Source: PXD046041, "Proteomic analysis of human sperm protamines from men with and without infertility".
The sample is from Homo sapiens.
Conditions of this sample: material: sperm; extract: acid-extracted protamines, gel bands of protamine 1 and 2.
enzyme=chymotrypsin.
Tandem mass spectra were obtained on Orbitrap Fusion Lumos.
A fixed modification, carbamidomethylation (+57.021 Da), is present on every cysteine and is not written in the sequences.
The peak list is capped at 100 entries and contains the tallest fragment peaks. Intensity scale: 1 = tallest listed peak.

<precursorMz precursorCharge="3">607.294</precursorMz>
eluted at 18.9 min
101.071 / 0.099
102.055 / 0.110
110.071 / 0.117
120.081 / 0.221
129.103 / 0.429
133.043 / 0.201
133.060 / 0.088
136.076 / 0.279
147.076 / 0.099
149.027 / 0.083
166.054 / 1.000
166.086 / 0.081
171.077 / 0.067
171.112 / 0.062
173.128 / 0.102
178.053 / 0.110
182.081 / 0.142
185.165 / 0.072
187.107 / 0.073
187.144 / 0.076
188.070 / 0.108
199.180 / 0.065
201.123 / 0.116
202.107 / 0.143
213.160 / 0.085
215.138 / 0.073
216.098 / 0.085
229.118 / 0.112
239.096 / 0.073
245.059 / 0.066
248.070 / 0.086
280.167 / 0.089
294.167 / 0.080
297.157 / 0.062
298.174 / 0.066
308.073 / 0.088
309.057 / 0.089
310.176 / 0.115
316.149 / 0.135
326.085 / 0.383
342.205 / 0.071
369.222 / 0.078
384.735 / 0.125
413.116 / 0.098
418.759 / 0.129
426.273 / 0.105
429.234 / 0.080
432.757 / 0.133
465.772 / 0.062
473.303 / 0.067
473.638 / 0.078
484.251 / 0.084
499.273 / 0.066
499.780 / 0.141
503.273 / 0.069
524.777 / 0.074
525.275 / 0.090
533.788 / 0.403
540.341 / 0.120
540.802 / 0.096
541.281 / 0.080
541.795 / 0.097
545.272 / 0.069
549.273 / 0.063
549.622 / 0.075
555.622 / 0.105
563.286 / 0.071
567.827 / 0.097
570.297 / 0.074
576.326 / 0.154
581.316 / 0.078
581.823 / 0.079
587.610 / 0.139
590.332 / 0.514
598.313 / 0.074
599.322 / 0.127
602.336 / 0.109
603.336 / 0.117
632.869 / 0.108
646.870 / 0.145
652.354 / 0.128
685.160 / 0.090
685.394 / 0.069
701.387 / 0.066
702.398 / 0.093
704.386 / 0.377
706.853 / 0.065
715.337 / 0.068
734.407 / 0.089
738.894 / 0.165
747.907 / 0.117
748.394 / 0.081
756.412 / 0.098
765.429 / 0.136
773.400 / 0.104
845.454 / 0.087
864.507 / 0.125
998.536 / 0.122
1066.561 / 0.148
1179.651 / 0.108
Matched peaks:
mz,ion
166.05,y1 +M[Oxidation]
326.09,y2 +C
413.12,y3 +S
294.17,b2 +RH
652.35,b5 +TKE
765.43,b6 +I
864.51,b7 +V
432.76,b7(2+)
1066.56,b9 +SD
533.79,b9(2+)
1179.65,b10 +L
590.33,b10(2+)
646.87,b11(2+) +I
704.39,b12(2+) +D
747.91,b13(2+) +S
308.07,y2-H2O
524.78,b9-H2O(2+)
525.28,b9-NH3(2+)
581.32,b10-H2O(2+)
581.82,b10-NH3(2+)
738.89,b13-H2O(2+)
316.15,internal SDL
342.21,internal EIV
429.23,internal EIVS
102.06,Imm-E
110.07,Imm-H
133.04,Imm-C(cam)
Sequence: RHTKEIVSDLIDSCM[Oxidation], probability 99%
Theoretical neutral mass: 1818.8604 Da
Backbone bonds with an ion: 10 of 14
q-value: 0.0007
Species: Homo sapiens
Measured neutral mass: 1818.860 Da